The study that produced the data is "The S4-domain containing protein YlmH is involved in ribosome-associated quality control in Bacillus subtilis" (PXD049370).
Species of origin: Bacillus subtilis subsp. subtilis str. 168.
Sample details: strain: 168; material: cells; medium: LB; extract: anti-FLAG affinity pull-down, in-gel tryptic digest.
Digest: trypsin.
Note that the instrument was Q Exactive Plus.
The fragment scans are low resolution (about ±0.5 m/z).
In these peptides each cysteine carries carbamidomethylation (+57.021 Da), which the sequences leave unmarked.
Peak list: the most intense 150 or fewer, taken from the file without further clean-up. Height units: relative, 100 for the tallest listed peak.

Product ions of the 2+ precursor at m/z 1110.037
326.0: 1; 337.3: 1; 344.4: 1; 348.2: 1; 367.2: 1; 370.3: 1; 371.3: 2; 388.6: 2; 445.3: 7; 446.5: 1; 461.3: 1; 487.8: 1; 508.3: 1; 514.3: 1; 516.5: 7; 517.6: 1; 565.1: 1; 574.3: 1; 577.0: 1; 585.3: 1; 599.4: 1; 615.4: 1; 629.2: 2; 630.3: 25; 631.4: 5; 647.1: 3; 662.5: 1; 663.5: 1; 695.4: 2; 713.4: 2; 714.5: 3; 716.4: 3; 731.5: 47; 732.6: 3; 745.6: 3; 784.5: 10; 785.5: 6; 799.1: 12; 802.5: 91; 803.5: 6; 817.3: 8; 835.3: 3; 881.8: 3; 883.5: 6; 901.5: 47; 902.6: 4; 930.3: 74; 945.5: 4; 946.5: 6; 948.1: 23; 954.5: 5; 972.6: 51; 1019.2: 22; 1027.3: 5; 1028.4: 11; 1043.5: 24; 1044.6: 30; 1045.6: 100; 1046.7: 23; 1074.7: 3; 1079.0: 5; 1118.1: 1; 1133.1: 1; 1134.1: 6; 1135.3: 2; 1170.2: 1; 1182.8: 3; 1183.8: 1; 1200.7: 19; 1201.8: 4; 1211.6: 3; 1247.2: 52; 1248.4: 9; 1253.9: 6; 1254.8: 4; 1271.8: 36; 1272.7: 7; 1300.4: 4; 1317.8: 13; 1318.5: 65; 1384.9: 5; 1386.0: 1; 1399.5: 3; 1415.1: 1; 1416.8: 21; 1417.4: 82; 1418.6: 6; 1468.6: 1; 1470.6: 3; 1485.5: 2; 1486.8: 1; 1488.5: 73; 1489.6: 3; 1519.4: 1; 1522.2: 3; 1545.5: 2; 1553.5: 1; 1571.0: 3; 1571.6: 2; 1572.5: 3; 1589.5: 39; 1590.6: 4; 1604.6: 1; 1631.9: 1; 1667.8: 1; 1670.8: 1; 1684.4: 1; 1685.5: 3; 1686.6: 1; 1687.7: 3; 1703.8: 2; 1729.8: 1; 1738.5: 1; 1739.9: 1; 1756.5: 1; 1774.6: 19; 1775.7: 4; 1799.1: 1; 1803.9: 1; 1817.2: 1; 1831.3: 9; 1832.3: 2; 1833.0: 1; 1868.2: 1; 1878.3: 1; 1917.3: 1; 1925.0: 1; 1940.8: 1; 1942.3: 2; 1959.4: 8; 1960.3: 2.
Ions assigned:
371.3 → y3-NH3
445.3 → y4
446.5 → y4 isotope
516.5 → y5
517.6 → y5 isotope
629.2 → b6-H2O
630.3 → y6
631.4 → y6 isotope
647.1 → b6
713.4 → y7-H2O
716.4 → b7-H2O
731.5 → y7
732.6 → y7 isotope
784.5 → y8-H2O
802.5 → y8
803.5 → y8 isotope
817.3 → b8-H2O
835.3 → b8
883.5 → y9-H2O
901.5 → y9
902.6 → y9 isotope
930.3 → b9-H2O
948.1 → b9
954.5 → y10-H2O
972.6 → y10
1019.2 → b10
1043.5 → y21-H2O++
1182.8 → y12-H2O
1183.8 → y12-H2O isotope
1200.7 → y12
1201.8 → y12 isotope
1247.2 → b12
1248.4 → b12 isotope
1271.8 → y13
1272.7 → y13 isotope
1318.5 → b13
1384.9 → y14
1386.0 → y14 isotope
1399.5 → b14-H2O
1417.4 → b14
1418.6 → b14 isotope
1470.6 → b15-H2O
1488.5 → b15
1489.6 → b15 isotope
1589.5 → b16
1590.6 → b16 isotope
1687.7 → y17
1774.6 → b18
1775.7 → b18 isotope
Proposed sequence: [Formyl]-SGETEDSTIADIAVATNAGQIK, probability 0.90
Calculated monoisotopic mass: 2218.0601 Da; Intensity explained: 72%; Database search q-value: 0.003; Source protein: Enolase (eno, P37869); Residues: 369-390; Neutral mass: 2218.059 Da; Order not fixed by the main ion series: S1-E5, S7-T8, D11-I12, G19-K22